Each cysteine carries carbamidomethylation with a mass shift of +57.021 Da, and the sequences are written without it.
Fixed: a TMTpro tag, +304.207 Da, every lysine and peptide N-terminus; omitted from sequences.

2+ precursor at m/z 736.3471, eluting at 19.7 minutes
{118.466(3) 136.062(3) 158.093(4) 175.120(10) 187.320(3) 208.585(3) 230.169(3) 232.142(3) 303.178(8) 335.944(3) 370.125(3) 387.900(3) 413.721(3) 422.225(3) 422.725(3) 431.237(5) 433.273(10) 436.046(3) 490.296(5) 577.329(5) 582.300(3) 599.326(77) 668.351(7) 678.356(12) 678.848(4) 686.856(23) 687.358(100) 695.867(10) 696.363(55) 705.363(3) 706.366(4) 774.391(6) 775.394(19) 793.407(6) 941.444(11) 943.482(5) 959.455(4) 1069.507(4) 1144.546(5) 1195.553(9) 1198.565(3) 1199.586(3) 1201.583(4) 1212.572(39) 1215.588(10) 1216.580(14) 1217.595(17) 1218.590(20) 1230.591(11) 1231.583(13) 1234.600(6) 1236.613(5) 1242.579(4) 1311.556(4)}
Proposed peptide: QGSES(ph)PAQAGR [secure]
Modified residues: phosphorylation on S5
Calculated monoisotopic mass: 1470.6789 Da
Precursor error: +0.5 ppm
Explained intensity: 46%
Backbone bonds with an ion: 9 of 10
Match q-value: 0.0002
Source protein: Envoplakin (EVPL, Q92817)
Organism: Homo sapiens
Order not fixed by the main ion series: P6-A7
What each peak is: 687.358 [p-H3PO4^2]; 599.326 [y6]; 775.394 [b5-H3PO4]; 941.444 [y10-H3PO4]; 433.273 [b1]; 175.120 [y1]; 303.178 [y3]; 668.351 [y7-H3PO4]; 431.237 [y4]; 490.296 [b2]; 943.482 [b7-H3PO4]; 577.329 [b3]; 706.366 [b4]; 158.093 [y1-NH3]; 582.300 [y6-NH3]; 1199.586 [b10-H3PO4]; 232.142 [y2]

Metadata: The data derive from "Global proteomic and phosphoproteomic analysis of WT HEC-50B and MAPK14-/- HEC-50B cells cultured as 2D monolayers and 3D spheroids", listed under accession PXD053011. Species sampled: Homo sapiens. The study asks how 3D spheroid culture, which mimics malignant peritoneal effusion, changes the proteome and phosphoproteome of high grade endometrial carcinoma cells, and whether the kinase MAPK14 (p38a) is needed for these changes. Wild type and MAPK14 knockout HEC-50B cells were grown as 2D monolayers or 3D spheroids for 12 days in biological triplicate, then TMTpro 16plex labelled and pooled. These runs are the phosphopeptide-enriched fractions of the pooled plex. Proteins were subjected to digestion with trypsin. Setup: Orbitrap Exploris 480, HCD.